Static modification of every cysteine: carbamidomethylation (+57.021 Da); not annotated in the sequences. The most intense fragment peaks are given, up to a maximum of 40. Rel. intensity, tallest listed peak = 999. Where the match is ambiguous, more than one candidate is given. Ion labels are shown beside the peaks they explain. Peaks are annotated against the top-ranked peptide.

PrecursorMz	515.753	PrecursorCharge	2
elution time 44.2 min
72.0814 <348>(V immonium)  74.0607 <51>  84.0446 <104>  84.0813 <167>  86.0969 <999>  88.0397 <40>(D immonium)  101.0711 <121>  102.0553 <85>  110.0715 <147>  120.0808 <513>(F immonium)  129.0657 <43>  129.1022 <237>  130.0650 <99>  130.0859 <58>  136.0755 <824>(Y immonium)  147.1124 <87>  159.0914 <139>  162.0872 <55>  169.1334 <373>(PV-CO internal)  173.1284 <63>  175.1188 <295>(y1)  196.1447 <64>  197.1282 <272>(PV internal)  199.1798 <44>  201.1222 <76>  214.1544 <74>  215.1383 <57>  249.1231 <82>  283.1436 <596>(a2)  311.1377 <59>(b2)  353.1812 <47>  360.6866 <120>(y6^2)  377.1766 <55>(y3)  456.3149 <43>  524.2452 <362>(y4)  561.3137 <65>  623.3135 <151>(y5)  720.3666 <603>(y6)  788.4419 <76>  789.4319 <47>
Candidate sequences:
#1 YFPVFSDR (confident, 99%)
Elemental formula: C50H67N11O13
Calculated mass: 1029.4920 Da
Neutral mass: 1029.491 Da
Residues whose order the peaks leave open: Y1-F2, S6-D7

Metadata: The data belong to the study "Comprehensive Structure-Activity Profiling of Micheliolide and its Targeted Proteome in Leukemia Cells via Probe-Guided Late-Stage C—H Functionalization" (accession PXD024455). The biological material was derived from Homo sapiens. The protease here was trypsin. Fragmentation by HCD; spectra measured on Q Exactive Plus.